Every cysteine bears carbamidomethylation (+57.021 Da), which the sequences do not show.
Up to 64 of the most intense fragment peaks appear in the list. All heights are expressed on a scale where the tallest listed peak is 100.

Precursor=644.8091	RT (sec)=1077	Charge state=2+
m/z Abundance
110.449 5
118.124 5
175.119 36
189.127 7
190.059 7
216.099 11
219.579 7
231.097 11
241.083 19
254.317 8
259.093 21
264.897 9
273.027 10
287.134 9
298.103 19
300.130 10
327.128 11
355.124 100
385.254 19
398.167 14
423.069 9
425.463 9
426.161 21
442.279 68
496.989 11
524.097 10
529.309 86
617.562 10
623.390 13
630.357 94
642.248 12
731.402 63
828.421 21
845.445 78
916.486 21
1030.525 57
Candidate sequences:
- Q(+0.98)EGGANTTSGPIR (prob. 99%)
Chemical formula: C51H85N17O22 | Calculated monoisotopic mass: 1287.6055 Da | Mass error: -1.4 ppm | Protein match: CD44 antigen (CD44, P16070) | Location: 631-643 | Residues whose order the peaks leave open: Q1-E2, P11-I12
Fragment matches:
- 175.119: y1 +R
- 385.254: y3 +PI
- 442.279: y4 +G
- 529.309: y5 +S
- 630.357: y6 +T
- 731.402: y7 +T
- 845.445: y8 +N
- 916.486: y9 +A
- 1030.525: y11 +GG
- 259.093: b2 +Q(+0.98)E
- 828.421: y8-NH3
- 241.083: b2-H2O
- 298.103: b3-H2O
- 355.124: b4-H2O
- 426.161: b5-H2O
- 231.097: a2
- 216.099: int NT
- 287.134: int ANT
- 300.130: int GGAN

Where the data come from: Sample source (organism): Homo sapiens. Precursors were fragmented using HCD.